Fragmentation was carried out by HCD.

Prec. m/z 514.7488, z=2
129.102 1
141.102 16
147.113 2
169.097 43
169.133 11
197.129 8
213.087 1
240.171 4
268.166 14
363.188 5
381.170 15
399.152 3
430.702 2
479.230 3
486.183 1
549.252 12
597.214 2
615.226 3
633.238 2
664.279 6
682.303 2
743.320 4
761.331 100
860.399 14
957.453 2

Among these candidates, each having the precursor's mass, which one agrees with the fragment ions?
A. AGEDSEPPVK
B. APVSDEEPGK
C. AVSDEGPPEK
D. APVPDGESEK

Which one? D, APVPDGESEK. How many b and y ions does each candidate match? 3 for A, 9 for B, 3 for C and 12 for D.

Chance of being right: 99%
Annotation:
129.102 y1-H2O
141.102 a2
147.113 y1
169.097 b2
169.133 PV-CO internal
197.129 PV internal
213.087 PD internal
240.171 a3
268.166 b3
363.188 y3
381.170 y7++
399.152 PDGE internal
430.702 y8++
479.230 y9++
486.183 PDGES internal
549.252 y5
615.226 PDGESE internal
664.279 y6
743.320 y7-H2O
761.331 y7
860.399 y8
957.453 y9